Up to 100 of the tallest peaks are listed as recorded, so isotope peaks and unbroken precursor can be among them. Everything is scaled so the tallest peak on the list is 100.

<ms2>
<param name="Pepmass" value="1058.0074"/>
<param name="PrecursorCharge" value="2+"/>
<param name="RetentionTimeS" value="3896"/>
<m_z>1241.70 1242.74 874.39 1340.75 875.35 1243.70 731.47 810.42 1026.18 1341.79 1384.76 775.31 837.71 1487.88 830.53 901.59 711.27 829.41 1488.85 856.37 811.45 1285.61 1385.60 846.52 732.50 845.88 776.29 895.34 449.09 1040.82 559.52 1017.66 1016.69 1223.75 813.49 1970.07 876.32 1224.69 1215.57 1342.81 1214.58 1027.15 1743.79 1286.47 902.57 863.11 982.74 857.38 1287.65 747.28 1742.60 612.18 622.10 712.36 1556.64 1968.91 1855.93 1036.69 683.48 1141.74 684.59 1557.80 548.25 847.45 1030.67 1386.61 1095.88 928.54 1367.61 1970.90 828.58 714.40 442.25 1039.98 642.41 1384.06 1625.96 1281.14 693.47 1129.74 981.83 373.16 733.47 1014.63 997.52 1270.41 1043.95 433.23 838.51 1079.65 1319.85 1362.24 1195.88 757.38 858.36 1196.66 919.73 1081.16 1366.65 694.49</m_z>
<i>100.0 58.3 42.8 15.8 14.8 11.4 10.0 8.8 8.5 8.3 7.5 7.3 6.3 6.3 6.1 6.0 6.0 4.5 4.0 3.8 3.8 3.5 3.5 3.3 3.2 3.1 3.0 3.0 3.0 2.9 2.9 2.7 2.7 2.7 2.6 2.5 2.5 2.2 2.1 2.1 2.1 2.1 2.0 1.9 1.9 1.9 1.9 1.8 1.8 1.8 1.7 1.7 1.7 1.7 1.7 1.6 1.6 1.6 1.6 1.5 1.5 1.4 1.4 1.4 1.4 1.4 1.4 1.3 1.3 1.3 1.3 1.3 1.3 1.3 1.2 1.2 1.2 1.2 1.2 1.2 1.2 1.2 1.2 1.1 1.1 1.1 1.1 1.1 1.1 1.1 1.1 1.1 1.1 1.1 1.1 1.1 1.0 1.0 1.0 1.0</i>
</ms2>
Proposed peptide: YYDWM[Oxidation]VPQDAVGDSVLIK [99%]
Mods: oxidation on M5; Formula: C97H143N21O30S; Calculated mass: 2114.0030 Da; Precursor error: -1.3 ppm; Intensity explained: 70%; Backbone bonds with an ion: 9 of 17; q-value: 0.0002; Observed mass: 2114.000 Da; Order not fixed by the main ion series: Y1-D3, P7-Q8, G12-D13, S14-K18
Interpreted peaks:
y5: 559.52
y7: 731.47
y7 isotope: 732.50
b5: 775.31
b5 isotope: 776.29
y8-NH3: 813.49
y8: 830.53
y15^2+: 837.71
a6: 846.52
b6-H2O: 856.37
b6-H2O isotope: 857.38
b6: 874.39
b6 isotope: 875.35
y9: 901.59
y9 isotope: 902.57
y10: 1016.69
b9: 1214.58
y12-H2O: 1223.75
y12: 1241.70
y12 isotope: 1242.74
b10: 1285.61
b10 isotope: 1286.47
y13: 1340.75
y13 isotope: 1341.79
b11: 1384.76
b11 isotope: 1385.60
y14: 1487.88
y14 isotope: 1488.85

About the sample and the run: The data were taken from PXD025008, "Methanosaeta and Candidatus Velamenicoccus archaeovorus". Sample details: run type: fraction series; organism: Methanosaeta and Candidatus Velamenicoccus archaeovorus (enrichment culture); material: cells; medium: methanogenic medium with limonene as carbon source; extract: 10 000 S pellet (10kS cells); fraction: gel slice 02. The protease used was trypsin. Run on LTQ Orbitrap Velos, fragmented with CID. Fragment m/z values are accurate only to about 0.5.